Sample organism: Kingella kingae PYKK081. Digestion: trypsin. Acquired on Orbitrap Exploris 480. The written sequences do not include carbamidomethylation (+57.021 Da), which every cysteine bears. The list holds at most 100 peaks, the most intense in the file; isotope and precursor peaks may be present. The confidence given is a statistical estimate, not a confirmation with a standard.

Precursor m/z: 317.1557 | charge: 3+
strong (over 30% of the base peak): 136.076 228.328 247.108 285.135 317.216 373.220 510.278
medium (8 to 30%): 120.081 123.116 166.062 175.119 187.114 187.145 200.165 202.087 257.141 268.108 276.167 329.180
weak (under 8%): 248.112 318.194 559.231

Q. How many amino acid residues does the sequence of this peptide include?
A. 7 amino acid residues.

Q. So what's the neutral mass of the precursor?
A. The value is 948.445 Da, the product of (m/z − 1.00728) and 3.

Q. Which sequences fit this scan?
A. EYFHPTR (99%)

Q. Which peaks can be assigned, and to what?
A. 120.081 [immonium F], 136.076 [immonium Y], 175.119 [y1], 187.114 [y3++], 257.141 [int. FH-CO], 276.167 [y2], 285.135 [int. FH], 329.180 [y5++], 373.220 [y3], 510.278 [y4], 559.231 [b4-H2O]

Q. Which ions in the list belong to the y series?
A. y1, y2, y3, y4 and y5.

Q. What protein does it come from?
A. PilC2 (pilC2, B6SE68), residues 210 to 216.